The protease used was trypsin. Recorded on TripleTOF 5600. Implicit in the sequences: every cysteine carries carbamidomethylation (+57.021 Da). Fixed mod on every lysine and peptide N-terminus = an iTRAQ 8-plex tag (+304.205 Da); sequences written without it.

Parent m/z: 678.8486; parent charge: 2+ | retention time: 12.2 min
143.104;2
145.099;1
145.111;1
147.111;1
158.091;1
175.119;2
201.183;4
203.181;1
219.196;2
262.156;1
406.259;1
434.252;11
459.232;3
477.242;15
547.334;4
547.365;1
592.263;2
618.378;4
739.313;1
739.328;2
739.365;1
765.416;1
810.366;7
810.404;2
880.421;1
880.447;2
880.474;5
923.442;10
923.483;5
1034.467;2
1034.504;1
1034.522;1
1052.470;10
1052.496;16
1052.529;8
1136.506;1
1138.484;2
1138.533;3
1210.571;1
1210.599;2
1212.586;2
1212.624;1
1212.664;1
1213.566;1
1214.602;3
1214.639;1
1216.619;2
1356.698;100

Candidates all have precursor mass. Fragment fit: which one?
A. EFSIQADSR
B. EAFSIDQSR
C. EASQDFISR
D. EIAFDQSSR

It's D: EIAFDQSSR. Matches (b and y ions) = 4 for A, 4 for B, 4 for C and 11 for D.

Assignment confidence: high
Assigned peaks: 1356.698 = p; 477.242 = y4; 434.252 = b1; 923.442 = y8; 810.366 = y7; 880.474 = b5; 618.378 = b3; 547.334 = b2; 459.232 = y4-18; 175.119 = y1; 739.328 = y6; 592.263 = y5; 158.091 = y1-17; 262.156 = y2; 406.259 = a1